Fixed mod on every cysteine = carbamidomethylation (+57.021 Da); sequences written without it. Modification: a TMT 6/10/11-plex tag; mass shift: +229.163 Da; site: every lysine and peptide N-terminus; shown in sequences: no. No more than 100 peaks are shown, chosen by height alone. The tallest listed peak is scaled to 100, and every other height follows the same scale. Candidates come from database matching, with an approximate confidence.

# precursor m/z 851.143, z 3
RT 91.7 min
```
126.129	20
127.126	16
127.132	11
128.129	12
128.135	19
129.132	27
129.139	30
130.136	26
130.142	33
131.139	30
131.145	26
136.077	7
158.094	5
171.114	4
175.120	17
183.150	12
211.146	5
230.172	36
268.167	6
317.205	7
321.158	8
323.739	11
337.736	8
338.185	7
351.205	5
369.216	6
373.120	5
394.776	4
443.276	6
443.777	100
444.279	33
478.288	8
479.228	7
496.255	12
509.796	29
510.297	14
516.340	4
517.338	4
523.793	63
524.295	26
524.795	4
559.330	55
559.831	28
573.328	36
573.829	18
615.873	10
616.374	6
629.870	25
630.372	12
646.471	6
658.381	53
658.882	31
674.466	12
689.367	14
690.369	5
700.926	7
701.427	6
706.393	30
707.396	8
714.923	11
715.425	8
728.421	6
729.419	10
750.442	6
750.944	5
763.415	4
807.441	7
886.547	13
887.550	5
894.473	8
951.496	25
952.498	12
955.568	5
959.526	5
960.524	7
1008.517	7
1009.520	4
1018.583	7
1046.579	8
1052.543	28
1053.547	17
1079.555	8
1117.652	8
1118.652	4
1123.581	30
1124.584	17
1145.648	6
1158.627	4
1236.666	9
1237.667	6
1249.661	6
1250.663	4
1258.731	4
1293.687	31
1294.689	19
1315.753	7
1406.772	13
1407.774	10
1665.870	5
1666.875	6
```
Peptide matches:
#1 SKPDCVLGLATGSTPIGTYR - 99%
Modifications: only the fixed ones
Elemental formula: C106[13C]8H189N27[15N]2O34S
Monoisotopic mass: 2550.3882 Da
Explained intensity: 82%
Protein: Glucosamine-6-phosphate deaminase (Dhaf_1549, B8FP74)
Protein positions: 26-45
Taxon: Desulfitobacterium hafniense
Measured neutral mass: 2550.407 Da
Order taken from the database: P3-D4, P15-I16, G17-T18
Ions assigned:
| m/z | ion |
|---|---|
| 175.120 | y(1) |
| 338.185 | y(2) |
| 496.255 | y(4) |
| 706.393 | y(6) |
| 807.441 | y(7) |
| 894.473 | y(8) |
| 951.496 | y(9) |
| 1052.543 | y(10) |
| 1123.581 | y(11) |
| 1236.666 | y(12) |
| 1293.687 | y(13) |
| 1406.772 | y(14) |
| 1665.870 | y(16) |
| 317.205 | b(1) |
| 674.466 | b(2) |
| 337.736 | b(2) 2+ |
| 886.547 | b(4) |
| 443.777 | b(4) 2+ |
| 1046.579 | b(5) |
| 523.793 | b(5) 2+ |
| 1145.648 | b(6) |
| 573.328 | b(6) 2+ |
| 1258.731 | b(7) |
| 629.870 | b(7) 2+ |
| 1315.753 | b(8) |
| 658.381 | b(8) 2+ |
| 714.923 | b(9) 2+ |
| 750.442 | b(10) 2+ |
| 158.094 | y(1)-NH3 |
| 321.158 | y(2)-NH3 |
| 479.228 | y(4)-NH3 |
| 689.367 | y(6)-NH3 |
| 646.471 | a(2) |
| 1018.583 | a(5) |
| 1117.652 | a(6) |
| 171.114 | LG internal |
| 183.150 | PI-CO internal |
| 211.146 | PI internal |
| 268.167 | PIG internal |
| 369.216 | TPIG internal |
| 373.120 | PDC internal |
| 136.077 | immonium Y |
| 230.172 | intact tag |
| 126.129 | reporter |
| 127.126 | reporter |
| 127.132 | reporter |
| 128.129 | reporter |
| 128.135 | reporter |
| 129.132 | reporter |
| 129.139 | reporter |
| 130.136 | reporter |
| 130.142 | reporter |
| 131.139 | reporter |
| 131.145 | reporter |
| 444.279 | b(4) 2+ 13C |
| 524.295 | b(5) 2+ 13C |
| 524.795 | b(5) 2+ 13C2 |
| 573.829 | b(6) 2+ 13C |
| 630.372 | b(7) 2+ 13C |
| 658.882 | b(8) 2+ 13C |
| 690.369 | y(6)-NH3 13C |
| 707.396 | y(6) 13C |
| 715.425 | b(9) 2+ 13C |
| 750.944 | b(10) 2+ 13C |
| 887.550 | b(4) 13C |
| 952.498 | y(9) 13C |
| 1053.547 | y(10) 13C |
| 1118.652 | a(6) 13C |
| 1124.584 | y(11) 13C |
| 1237.667 | y(12) 13C |
| 1294.689 | y(13) 13C |
| 1407.774 | y(14) 13C |
| 1666.875 | y(16) 13C |

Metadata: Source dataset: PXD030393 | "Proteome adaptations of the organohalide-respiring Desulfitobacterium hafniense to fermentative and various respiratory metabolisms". Species of origin: Desulfitobacterium hafniense DCB-2. The proteins were cleaved with trypsin. The instrument was Orbitrap Fusion Lumos, and the fragmentation method was HCD.